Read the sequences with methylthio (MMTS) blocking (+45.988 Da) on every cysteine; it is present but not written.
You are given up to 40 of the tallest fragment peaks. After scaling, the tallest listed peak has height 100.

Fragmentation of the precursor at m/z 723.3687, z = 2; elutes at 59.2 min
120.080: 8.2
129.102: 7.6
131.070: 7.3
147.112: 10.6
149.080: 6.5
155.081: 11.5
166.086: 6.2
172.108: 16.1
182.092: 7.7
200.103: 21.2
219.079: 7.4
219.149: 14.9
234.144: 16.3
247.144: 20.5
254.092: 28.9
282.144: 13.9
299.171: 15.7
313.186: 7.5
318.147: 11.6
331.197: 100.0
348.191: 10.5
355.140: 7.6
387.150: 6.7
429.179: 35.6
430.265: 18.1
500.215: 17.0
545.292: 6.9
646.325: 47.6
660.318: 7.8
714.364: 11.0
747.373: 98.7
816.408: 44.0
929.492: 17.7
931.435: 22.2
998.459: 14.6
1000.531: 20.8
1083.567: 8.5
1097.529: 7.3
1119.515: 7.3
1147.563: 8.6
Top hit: QAVM(ox)AIGVDDVPSK
Reliability: secure, 99%
Close rivals: n/a
Elemental formula: C61H104N16O22S | Monoisotopic mass: 1444.7232 Da | Mass error: -0.2 ppm | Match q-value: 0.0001 | Protein's organism: Marchantia polymorpha | Precursor neutral mass: 1444.723 Da | Residues whose order the peaks leave open: Q1-A2, G7-V8
Peak assignments: 129.102 y1-H2O+, 147.112 y1+, 172.108 a2+, 182.092 b2-H2O+, 200.103 b2+, 219.079 int(M(ox)A), 234.144 y2+, 282.144 b3-NH3+, 299.171 b3+, 313.186 y3-H2O+, 318.147 int(AVM(ox)), 331.197 y3+, 387.150 int(GVDD), 429.179 b4-NH3+, 430.265 y4+, 500.215 b5-NH3+, 545.292 y5+, 660.318 y6+, 714.364 precursor-H2O++, 816.408 y8+, 929.492 y9+, 998.459 b10-H2O+, 1000.531 y10+, 1083.567 y11-CH4SO+, 1097.529 b11-H2O+, 1147.563 y11+

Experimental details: The sample analysed here came from Marchantia polymorpha. Proteolysis: trypsin. Mass spectrometer Orbitrap Exploris 480, fragmentation HCD.